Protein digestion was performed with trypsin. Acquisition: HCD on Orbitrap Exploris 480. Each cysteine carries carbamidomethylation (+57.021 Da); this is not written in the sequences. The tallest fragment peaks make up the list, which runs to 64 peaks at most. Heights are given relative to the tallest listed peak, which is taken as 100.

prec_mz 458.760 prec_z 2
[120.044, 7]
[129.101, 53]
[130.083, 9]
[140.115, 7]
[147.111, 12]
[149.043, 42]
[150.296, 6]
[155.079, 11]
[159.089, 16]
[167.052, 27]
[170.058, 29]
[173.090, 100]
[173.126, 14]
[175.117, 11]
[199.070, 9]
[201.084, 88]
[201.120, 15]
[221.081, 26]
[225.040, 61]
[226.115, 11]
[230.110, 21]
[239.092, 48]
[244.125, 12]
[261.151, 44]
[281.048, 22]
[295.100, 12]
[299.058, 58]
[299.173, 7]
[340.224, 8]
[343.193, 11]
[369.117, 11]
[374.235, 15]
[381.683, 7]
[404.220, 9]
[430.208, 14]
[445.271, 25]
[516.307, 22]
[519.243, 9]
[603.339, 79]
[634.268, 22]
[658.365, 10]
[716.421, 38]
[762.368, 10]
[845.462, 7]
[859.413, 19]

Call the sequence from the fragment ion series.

In neutral form, the 2+ precursor at m/z 458.760 has a mass of 915.505 Da.

y series (read from the C-terminus; start 19.018, water plus a proton):
y1 147.111: +128.093 = K
y2 261.151: +114.040 = N
y3 374.235: +113.084 = L/I
y4 445.271: +71.036 = A
y5 516.307: +71.036 = A
y6 603.339: +87.032 = S
y7 716.421: +113.082 = L/I
y8 845.462: +129.041 = E
From the final y ion to the whole peptide (MH+): 71.05 = A

AEISAALNK is the matched peptide, and its calculated mass is 915.503 Da. These steps cannot tell L from I.

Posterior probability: 99%
Peak identities:
129.101,y1-H2O
130.083,y1-NH3
147.111,y1
173.090,a2
173.126,internal IS-CO
201.084,b2
201.120,internal IS
230.110,internal SAA
244.125,y2-NH3
261.151,y2
343.193,internal ISAA
374.235,y3
445.271,y4
516.307,y5
603.339,y6
716.421,y7
845.462,y8